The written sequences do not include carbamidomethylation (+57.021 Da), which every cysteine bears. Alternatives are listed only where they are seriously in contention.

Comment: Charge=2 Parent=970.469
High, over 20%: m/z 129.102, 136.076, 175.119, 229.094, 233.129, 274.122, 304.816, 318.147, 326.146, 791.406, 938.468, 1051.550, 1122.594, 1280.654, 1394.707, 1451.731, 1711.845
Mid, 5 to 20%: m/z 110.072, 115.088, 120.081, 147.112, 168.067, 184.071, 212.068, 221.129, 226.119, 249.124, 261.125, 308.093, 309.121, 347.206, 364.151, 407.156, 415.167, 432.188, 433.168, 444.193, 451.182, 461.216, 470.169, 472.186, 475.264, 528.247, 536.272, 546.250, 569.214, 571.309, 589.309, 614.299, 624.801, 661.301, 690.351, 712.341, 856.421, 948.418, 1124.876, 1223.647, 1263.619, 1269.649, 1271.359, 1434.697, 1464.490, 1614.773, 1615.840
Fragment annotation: 175.119 y1 +R | 347.206 y3 +TA | 475.264 y5 +GA | 589.309 y6 +N | 690.351 y7 +T | 791.406 y8 +T | 938.468 y9 +F | 1051.550 y10 +I | 1122.594 y11 +A | 1223.647 y12 +T | 1280.654 y13 +G | 1394.707 y14 +N | 1451.731 y15 +G | 1614.773 y16 +Y | 1711.845 y17 +P | 856.421 y17++ | 229.094 b2 +NN | 326.146 b3 +P | 1263.619 y13-NH3 | 1434.697 y15-NH3 | 212.068 b2-NH3 | 309.121 b3-NH3 | 472.186 b4-NH3 | 221.129 int(FT-CO) | 233.129 int(PY-CO) | 249.124 int(FT) | 261.125 int(PY) | 318.147 int(PYG) | 432.188 int(NPYG) | 120.081 imm. F | 136.076 imm. Y
Best candidate: NNPYGNGTAIFTTNGATAR
Estimated probability: 0.99
Competing matches: nothing close
Theoretical neutral mass: 1938.9184 Da
Share of listed intensity explained: 69%
Backbone bonds with an ion: 15 of 18
Source protein: Methylmalonate-semialdehyde/malonate-semialdehyde dehydrogenase [acylating], mitochondrial (ALDH6A1, Q02252)
Observed mass: 1938.923 Da

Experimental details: Organism(s): Homo sapiens. Sample conditions: material: liver tissue; method: LC-MS/MS, Q Exactive HF. The technique used to fragment the peptides was HCD.